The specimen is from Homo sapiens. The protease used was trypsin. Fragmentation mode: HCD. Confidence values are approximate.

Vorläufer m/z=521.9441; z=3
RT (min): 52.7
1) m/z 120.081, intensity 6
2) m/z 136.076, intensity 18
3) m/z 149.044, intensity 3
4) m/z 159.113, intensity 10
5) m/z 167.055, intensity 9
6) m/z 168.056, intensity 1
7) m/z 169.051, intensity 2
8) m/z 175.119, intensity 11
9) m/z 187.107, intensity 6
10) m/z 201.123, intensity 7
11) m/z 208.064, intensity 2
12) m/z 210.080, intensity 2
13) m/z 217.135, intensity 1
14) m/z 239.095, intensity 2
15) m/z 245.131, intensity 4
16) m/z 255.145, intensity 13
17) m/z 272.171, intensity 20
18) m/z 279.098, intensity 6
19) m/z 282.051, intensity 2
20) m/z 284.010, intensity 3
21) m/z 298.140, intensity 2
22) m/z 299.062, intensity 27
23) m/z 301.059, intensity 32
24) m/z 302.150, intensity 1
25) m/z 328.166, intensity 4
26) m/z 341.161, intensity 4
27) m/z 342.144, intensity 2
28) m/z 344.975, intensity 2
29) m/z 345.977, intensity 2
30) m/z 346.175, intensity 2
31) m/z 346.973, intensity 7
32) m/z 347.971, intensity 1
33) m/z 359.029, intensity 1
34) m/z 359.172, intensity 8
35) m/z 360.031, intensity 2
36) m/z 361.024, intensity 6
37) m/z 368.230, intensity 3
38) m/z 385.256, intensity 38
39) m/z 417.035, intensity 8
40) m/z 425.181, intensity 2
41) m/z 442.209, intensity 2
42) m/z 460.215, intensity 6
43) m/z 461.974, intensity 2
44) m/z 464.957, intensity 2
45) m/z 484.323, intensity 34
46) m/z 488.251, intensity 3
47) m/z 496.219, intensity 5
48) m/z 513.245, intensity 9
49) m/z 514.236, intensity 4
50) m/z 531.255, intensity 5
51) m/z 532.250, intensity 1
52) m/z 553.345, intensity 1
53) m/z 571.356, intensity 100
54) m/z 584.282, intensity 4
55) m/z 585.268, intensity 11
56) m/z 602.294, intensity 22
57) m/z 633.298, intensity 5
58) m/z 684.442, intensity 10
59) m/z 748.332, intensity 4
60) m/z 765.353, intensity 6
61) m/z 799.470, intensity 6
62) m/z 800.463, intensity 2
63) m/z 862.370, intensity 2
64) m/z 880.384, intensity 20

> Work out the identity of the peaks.
175.119 is y1 | 272.171 is y2 | 385.256 is y3 | 484.323 is y4 | 571.356 is y5 | 684.442 is y6 | 799.470 is y7 | 359.172 is b3 | 460.215 is b4 | 531.255 is b5 | 602.294 is b6 | 765.353 is b7 | 880.384 is b8 | 255.145 is y2-NH3 | 368.230 is y3-NH3 | 553.345 is y5-H2O | 341.161 is b3-H2O | 342.144 is b3-NH3 | 442.209 is b4-H2O | 513.245 is b5-H2O | 514.236 is b5-NH3 | 584.282 is b6-H2O | 585.268 is b6-NH3 | 748.332 is b7-NH3 | 862.370 is b8-H2O | 159.113 is int SV-CO | 187.107 is int SV | 201.123 is int IS | 217.135 is int PF-CO | 245.131 is int PF | 279.098 is int YD | 328.166 is int PFT-H2O | 346.175 is int PFT | 488.251 is int PFTAA | 120.081 is Imm-F | 136.076 is Imm-Y

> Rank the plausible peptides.
NPFTAAYDISVLPR
How sure: 99%
Lower-ranked matches: none

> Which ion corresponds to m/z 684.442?
The ion at m/z 684.442 is y6, corresponding to the last 6 residues (ISVLPR), charge 1+.

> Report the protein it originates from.
Homeobox protein aristaless-like 3 (ALX3, O95076), residues 222 to 235.

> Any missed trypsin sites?
There are none.

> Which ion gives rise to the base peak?
m/z 571.356: y5, the last 5 residues (SVLPR), charge 1+.